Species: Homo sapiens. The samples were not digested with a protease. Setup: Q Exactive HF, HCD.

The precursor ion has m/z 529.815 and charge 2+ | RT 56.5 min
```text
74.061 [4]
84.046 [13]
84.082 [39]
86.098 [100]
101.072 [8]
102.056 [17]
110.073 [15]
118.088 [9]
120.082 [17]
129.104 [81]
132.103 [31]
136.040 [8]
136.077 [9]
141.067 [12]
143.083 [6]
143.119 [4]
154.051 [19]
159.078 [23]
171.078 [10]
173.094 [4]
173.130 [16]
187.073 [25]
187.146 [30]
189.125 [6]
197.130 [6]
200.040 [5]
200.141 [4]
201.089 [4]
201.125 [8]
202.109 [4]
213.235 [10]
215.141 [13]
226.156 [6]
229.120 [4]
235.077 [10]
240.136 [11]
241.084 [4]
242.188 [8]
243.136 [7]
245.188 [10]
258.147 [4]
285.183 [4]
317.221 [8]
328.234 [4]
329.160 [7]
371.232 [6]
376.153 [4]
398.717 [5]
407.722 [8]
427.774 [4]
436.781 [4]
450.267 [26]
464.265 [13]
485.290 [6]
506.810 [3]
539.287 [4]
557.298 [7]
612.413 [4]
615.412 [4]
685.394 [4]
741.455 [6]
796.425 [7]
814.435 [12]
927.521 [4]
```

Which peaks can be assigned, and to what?
y1 +L: 132.10
y2 +I: 245.19
y5 +LKE: 615.41
y7++ +EK: 436.78
b2 +GE: 187.07
b5 +EKL: 557.30
b6 +K: 685.39
b7 +E: 814.44
b7++: 407.72
b8 +I: 927.52
b8++: 464.27
y7-H2O++: 427.77
b5-H2O: 539.29
b7-H2O: 796.43
b7-H2O++: 398.72
a2: 159.08
internal EKL: 371.23
imm(E-H2O): 84.05
imm(K-NH3): 84.08
imm(L/I): 86.10
imm(E): 102.06

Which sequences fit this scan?
GEEKLKEIL (confidence 99%)